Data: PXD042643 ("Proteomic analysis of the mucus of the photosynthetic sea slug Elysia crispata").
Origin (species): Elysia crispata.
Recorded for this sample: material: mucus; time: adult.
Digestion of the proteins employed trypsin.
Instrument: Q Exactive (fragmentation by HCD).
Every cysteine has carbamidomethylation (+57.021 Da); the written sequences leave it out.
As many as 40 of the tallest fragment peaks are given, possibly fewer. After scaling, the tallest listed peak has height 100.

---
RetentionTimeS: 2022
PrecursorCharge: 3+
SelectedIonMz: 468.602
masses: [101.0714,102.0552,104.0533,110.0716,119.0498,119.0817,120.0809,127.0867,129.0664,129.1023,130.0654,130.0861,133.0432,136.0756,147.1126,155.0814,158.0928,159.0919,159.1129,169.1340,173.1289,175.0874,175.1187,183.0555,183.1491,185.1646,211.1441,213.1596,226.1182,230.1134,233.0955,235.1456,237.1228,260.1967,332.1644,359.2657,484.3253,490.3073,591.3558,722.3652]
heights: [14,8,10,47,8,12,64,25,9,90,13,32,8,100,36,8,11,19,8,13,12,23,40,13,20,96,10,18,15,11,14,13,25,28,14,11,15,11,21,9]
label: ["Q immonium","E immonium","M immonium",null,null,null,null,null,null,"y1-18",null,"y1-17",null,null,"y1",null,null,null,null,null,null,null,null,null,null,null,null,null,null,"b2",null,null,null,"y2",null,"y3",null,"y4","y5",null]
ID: TQKLENVTMVLK
ID confidence: almost certain
Modifications: none
Formula: C61H110N16O19S
Bonds covered: 6 of 11
Organism: Elysia crispata